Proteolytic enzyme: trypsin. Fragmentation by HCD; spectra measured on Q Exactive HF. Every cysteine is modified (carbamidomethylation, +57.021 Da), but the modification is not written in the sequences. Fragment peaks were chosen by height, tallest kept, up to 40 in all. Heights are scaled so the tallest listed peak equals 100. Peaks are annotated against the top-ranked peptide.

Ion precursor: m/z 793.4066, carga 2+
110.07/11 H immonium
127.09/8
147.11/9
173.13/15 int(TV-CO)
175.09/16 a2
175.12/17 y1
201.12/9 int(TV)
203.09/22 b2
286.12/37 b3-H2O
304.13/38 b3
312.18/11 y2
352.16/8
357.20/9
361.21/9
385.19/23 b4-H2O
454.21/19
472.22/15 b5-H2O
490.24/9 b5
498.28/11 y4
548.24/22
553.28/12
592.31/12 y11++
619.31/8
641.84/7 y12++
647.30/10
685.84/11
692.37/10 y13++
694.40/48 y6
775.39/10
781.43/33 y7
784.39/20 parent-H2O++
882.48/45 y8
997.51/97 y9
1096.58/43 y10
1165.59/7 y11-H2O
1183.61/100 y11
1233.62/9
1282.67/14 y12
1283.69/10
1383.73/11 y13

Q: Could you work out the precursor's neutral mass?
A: Neutral mass = 2 × (m/z − 1.00728) = 1584.799 Da.

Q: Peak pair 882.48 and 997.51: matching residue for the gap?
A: They sit 115.03 apart, and that matches aspartate (D) (residue mass 115.03).

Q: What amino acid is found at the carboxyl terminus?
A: That is arginine (R).

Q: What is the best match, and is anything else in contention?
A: AMTVSVDTSPVSVHR
Probability correct: 99%

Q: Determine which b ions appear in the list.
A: b2, b3 and b5.

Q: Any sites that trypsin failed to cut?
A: No.